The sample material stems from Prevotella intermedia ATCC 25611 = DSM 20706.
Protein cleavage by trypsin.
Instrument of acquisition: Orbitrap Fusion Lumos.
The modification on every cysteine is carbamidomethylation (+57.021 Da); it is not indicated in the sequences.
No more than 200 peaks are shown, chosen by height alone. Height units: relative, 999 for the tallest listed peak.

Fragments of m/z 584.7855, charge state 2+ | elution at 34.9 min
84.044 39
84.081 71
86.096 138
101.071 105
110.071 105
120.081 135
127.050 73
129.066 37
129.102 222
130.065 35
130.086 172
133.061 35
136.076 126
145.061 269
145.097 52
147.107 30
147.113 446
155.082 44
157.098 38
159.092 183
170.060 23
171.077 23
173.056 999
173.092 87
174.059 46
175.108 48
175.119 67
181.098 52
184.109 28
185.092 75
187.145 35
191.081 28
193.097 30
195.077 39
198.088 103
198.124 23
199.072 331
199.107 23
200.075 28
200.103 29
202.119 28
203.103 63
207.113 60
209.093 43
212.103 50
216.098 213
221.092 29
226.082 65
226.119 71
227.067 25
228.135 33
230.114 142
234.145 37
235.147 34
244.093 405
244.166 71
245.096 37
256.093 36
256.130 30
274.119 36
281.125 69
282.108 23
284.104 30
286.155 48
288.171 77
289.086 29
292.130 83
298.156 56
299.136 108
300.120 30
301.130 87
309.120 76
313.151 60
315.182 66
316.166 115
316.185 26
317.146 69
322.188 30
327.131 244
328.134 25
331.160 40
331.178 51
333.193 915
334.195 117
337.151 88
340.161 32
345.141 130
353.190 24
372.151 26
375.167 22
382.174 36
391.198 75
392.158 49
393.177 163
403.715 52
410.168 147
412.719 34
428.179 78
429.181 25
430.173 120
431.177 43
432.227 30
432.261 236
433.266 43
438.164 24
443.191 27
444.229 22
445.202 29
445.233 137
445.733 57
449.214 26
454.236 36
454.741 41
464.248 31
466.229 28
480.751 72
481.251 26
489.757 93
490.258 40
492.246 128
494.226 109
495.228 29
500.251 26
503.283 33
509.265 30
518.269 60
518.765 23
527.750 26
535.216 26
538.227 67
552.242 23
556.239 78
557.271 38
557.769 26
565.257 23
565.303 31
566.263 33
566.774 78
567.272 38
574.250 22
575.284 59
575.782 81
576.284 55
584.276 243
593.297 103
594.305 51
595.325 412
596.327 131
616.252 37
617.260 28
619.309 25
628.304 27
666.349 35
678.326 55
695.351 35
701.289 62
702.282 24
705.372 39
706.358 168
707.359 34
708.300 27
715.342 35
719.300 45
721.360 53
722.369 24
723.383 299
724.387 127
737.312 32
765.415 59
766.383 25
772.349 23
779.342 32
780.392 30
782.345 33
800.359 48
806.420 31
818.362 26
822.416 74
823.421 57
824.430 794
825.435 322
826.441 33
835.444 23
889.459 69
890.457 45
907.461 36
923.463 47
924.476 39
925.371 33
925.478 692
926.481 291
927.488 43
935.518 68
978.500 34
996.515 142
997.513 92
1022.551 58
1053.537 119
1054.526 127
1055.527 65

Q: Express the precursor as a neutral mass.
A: 1167.556 Da [(m/z − 1.00728) × 2].

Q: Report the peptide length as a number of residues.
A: The peptide has 10 residues.

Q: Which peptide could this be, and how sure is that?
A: N[+0.9840]GATTQYVWK
Chance of being right: 99%
Competing matches: -

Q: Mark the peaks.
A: 147.113 y1 +K, 333.193 y2 +W, 432.261 y3 +V, 595.325 y4 +Y, 723.383 y5 +Q, 824.430 y6 +T, 412.719 y6 2+, 925.478 y7 +T, 996.515 y8 +A, 1053.537 y9 +G, 173.056 b2 +N[+0.9840]G, 244.093 b3 +A, 345.141 b4 +T, 574.250 b6 +TQ, 737.312 b7 +Y, 129.102 y1-H2O, 130.086 y1-NH3, 315.182 y2-H2O, 316.166 y2-NH3, 706.358 y5-NH3, 806.420 y6-H2O, 403.715 y6-H2O 2+, 907.461 y7-H2O, 454.236 y7-H2O 2+, 978.500 y8-H2O, 489.757 y8-H2O 2+, 518.269 y9-H2O 2+, 226.082 b3-H2O, 227.067 b3-NH3, 327.131 b4-H2O, 428.179 b5-H2O, 556.239 b6-H2O, 719.300 b7-H2O, 818.362 b8-H2O, 145.061 a2, 216.098 a3, 317.146 a4, 575.782 precursor-H2O 2+, 129.066 GA internal, 145.097 AT-CO internal, 155.082 AT-H2O internal, 173.092 AT internal, 175.108 TT-CO internal, 185.092 TT-H2O internal, 202.119 TQ-CO internal, 203.103 TT internal, 212.103 TQ-H2O internal, 230.114 TQ internal, 286.155 VW internal, 292.130 QY internal, 313.151 TTQ-H2O internal, 331.160 TTQ internal, 375.167 TQY-H2O internal, 391.198 QYV internal, 393.177 TQY internal, 492.246 TQYV internal, 494.226 TTQY internal, 84.044 imm(Q-NH3), 84.081 imm(K-NH3), 101.071 imm(Q), 136.076 imm(Y), 159.092 imm(W), 174.059 b2 M+1, 245.096 b3 M+1, 316.185 y2-H2O M+1, 328.134 b4-H2O M+1, 334.195 y2 M+1, 429.181 b5-H2O M+1, 433.266 y3 M+1, 454.741 y7-H2O 2+ M+1, 490.258 y8-H2O 2+ M+1, 495.228 TTQY internal M+1, 576.284 precursor-H2O 2+ M+1, 596.327 y4 M+1, 707.359 y5-NH3 M+1, 724.387 y5 M+1, 825.435 y6 M+1, 826.441 y6 M+2, 926.481 y7 M+1, 927.488 y7 M+2, 997.513 y8 M+1

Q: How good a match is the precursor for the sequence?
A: The calculated m/z is 584.7853, so the error is +0.3 ppm.